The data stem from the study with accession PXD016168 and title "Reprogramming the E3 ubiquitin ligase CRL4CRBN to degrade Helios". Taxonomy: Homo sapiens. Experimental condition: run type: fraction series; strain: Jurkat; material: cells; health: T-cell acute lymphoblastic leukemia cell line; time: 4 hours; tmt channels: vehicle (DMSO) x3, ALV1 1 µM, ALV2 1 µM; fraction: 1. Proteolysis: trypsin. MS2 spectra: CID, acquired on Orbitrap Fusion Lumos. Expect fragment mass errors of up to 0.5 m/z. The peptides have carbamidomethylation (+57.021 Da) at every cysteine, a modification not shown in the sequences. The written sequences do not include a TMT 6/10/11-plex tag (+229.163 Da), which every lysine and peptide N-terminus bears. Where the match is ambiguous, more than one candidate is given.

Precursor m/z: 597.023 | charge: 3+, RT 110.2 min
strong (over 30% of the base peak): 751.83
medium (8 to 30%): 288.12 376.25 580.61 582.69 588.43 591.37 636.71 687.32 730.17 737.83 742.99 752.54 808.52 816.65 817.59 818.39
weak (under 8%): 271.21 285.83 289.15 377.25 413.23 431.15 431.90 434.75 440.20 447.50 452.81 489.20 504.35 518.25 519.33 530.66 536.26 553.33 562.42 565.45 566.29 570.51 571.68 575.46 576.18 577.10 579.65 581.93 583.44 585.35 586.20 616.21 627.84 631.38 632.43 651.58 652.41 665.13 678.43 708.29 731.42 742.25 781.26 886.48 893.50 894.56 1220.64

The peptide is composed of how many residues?
Residues: 14.

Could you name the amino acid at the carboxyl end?
Arginine [R].

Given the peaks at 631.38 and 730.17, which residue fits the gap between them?
For a gap of 98.79, the match is valine (V), with residue mass 99.07.

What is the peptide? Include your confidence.
ALRPGTAYVLTELR
Conf.: firm, 99%

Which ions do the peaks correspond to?
y2	288.12
y4	518.25
precursor-H2O³⁺	591.37
y5	631.38
b10²⁺	636.71
b11²⁺	687.32
y6	730.17
b12²⁺	751.83
y7	893.50

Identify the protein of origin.
CST complex subunit CTC1 (CTC1, Q2NKJ3), residues 274 to 287.

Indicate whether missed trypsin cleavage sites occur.
Missed sites: 0.

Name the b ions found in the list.
b10, b11 and b12.

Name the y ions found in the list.
y2, y4, y5, y6 and y7.